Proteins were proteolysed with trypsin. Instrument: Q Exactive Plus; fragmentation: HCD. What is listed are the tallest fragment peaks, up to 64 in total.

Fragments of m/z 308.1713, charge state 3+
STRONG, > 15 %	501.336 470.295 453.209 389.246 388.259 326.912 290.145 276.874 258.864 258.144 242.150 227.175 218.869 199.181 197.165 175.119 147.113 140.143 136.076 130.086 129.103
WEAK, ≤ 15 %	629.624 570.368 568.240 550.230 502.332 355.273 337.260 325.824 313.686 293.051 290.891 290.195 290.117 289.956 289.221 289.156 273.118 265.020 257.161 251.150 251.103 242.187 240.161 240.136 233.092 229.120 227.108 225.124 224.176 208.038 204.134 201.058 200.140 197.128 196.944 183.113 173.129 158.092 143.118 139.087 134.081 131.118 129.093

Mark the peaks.
136.076 immonium Y, 175.119 y1+, 290.145 y2+, 453.209 y3+, 470.295 b4+, 355.273 b3+, 158.092 y1-NH3+, 550.230 y4-H2O+, 227.108 y3++, 273.118 y2-NH3+, 568.240 y4+, 242.187 b2+, 337.260 b3-H2O+, 224.176 b2-H2O+

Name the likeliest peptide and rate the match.
KILDYDR, 0.99